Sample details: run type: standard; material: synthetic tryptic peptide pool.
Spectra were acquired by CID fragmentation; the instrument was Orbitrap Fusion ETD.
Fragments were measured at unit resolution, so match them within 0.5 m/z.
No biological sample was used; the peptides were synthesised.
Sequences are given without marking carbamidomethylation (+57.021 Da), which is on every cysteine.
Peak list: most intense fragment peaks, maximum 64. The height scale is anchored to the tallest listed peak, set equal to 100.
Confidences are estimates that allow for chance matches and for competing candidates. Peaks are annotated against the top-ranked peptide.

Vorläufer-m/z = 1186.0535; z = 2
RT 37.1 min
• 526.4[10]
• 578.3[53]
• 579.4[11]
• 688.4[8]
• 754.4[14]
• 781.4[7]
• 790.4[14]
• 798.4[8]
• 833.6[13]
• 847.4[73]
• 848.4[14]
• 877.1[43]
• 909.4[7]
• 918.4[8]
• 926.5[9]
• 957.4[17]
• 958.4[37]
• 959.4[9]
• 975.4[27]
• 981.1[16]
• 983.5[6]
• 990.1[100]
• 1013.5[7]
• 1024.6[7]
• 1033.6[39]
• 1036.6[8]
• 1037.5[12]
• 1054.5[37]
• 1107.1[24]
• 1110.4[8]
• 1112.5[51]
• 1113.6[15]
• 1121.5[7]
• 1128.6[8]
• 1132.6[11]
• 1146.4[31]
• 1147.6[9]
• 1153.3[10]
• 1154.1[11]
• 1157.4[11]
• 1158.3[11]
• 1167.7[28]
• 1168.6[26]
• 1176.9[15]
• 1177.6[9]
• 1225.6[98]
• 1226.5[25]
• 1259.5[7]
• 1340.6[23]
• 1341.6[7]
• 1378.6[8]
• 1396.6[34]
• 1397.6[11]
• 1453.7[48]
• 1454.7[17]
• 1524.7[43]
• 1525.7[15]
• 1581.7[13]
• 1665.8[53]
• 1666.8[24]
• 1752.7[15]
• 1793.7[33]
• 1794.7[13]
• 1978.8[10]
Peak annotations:
  578.3 y5
  790.4 y7 +PD
  847.4 y8 +G
  975.4 y9 +Q
  1112.5 y10 +H
  1225.6 y11 +L
  1340.6 y12 +D
  1453.7 y13 +L
  1665.8 y15 +PD
  833.6 y15++
  1752.7 y16 +S
  877.1 y16++
  1978.8 y18 +PE
  990.1 y18++
  1033.6 y19++ +S
  1107.1 y20++ +F
  918.4 b9
  1146.4 b11 +LD
  1259.5 b12 +L
  1396.6 b13 +H
  1524.7 b14 +Q
  1581.7 b15 +G
  1793.7 b17 +PD
  957.4 y9-H2O
  958.4 y9-NH3
  981.1 y18-H2O++
  1024.6 y19-H2O++
  688.4 b7-H2O
  1013.5 b10-H2O
  1128.6 b11-H2O
  1378.6 b13-H2O
  1176.9 precursor-H2O++
  579.4 y5 M+1
  848.4 y8 M+1
  959.4 y9-NH3 M+1
  1113.6 y10 M+1
  1147.6 b11 M+1
  1226.5 y11 M+1
  1341.6 y12 M+1
  1397.6 b13 M+1
  1454.7 y13 M+1
  1525.7 b14 M+1
  1666.8 y15 M+1
  1794.7 b17 M+1
Ranking:
1. SAFSPESPDLDLHQGPDFQGAR	0.99
Elemental formula: C103H151N29O36; Calculated mass: 2370.0877 Da; Share of listed intensity explained: 82%; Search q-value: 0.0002; Neutral mass: 2370.092 Da; Order not shown by the fragments: S1-A2, P5-E6, P8-D9, P16-D17, F18-R22